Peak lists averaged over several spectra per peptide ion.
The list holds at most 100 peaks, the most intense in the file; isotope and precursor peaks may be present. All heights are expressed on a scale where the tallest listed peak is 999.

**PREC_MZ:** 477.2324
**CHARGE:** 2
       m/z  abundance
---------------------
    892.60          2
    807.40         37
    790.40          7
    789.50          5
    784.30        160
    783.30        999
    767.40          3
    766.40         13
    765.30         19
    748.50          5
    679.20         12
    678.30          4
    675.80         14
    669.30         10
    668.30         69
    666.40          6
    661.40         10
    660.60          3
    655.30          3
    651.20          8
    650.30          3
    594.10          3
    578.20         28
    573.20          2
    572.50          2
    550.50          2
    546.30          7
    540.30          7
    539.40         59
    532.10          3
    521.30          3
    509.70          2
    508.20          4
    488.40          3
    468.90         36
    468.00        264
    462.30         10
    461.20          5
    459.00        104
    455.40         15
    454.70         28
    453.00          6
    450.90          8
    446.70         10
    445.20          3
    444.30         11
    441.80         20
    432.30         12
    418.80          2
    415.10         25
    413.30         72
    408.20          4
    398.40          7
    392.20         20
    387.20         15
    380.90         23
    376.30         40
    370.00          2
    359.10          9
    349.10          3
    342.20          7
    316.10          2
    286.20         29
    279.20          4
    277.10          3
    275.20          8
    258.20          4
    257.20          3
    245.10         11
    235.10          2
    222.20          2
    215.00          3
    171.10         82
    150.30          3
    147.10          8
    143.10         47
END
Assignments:
- 376.30: y3 +TQK
- 539.40: y4 +Y
- 668.30: y5 +E
- 783.30: y6 +D
- 171.10: b2 +AV
- 286.20: b3 +D
- 415.10: b4 +E
- 578.20: b5 +Y
- 807.40: b7 +TQ
- 143.10: a2
- 468.00: prec-H2O(2+)
- 540.30: y4+i
- 669.30: y5+i
- 784.30: y6+i
Top hit: AVDEYTQK - 99%
Mods: none
Matched intensity: 75%
Backbone bonds with an ion: 5 of 7
Organism: Schizosaccharomyces pombe
Order not shown by the fragments: A1-V2, T6-Q7

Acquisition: The sample is from Schizosaccharomyces pombe. Fragmentation: CID. Fragment m/z values are accurate only to about 0.5.